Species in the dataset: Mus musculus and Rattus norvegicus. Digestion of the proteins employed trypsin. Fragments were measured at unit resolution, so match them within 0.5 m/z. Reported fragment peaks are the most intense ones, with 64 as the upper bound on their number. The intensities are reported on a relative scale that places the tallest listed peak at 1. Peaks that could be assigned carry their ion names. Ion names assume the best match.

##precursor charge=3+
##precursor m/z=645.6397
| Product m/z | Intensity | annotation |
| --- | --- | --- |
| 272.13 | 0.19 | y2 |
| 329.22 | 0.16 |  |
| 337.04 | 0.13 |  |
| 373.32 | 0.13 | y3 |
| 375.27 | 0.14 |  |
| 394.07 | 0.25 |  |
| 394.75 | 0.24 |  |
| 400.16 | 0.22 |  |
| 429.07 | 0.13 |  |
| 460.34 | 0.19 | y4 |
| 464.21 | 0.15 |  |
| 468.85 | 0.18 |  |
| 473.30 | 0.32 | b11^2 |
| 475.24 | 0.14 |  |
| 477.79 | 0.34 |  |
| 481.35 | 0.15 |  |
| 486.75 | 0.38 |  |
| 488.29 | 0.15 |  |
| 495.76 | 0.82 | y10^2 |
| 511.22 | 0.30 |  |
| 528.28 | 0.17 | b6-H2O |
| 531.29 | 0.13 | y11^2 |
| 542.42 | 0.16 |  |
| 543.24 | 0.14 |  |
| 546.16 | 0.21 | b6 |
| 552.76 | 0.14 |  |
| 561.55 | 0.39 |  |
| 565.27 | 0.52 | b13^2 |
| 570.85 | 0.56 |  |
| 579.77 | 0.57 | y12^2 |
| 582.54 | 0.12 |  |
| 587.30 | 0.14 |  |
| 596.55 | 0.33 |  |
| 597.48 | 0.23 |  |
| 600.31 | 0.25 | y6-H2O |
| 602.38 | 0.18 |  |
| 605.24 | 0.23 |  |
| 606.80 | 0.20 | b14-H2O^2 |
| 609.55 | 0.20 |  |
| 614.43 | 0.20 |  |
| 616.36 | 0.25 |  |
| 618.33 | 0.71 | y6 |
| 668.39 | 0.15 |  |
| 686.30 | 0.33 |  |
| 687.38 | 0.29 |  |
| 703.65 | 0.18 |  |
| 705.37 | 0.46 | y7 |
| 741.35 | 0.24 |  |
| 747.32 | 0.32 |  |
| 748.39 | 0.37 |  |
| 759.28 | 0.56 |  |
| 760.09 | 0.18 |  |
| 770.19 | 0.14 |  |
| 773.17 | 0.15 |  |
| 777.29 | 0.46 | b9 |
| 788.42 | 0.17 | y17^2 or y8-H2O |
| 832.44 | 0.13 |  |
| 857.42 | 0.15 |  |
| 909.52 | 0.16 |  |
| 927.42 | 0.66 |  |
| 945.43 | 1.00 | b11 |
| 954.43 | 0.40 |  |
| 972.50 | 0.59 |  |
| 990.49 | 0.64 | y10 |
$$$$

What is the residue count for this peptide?
The peptide has 21 residues.

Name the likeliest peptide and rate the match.
QGSSSVSGSPAPSTSGTSTPR (confidence 0.99)